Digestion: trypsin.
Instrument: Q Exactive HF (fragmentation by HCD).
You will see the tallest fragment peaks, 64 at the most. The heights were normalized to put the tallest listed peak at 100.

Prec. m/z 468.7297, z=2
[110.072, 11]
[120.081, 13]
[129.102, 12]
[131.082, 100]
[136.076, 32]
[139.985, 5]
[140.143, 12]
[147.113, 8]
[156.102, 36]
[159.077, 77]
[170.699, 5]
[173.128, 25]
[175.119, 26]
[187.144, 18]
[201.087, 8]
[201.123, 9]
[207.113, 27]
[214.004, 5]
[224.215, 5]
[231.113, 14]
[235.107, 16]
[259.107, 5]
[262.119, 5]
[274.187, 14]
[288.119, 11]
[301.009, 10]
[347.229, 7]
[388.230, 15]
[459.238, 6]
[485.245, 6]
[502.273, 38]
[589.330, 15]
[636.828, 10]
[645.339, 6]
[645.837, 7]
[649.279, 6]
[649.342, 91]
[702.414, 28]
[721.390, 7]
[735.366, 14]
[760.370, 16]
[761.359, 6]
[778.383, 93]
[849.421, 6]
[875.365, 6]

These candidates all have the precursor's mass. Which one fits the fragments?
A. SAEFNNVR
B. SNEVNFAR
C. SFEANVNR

Option A, SAEFNNVR. Matched fragment ions of the b and y series: 9 for A, 3 for B and 5 for C.

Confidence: 0.99
Ions assigned:
immonium F	120.08
a2	131.08
b2	159.08
y1	175.12
internal AE	201.09
internal FN	262.12
y2	274.19
b3	288.12
y3	388.23
y4-NH3	485.25
y4	502.27
y5	649.34
y6-H2O	760.37
y6-NH3	761.36
y6	778.38
y7	849.42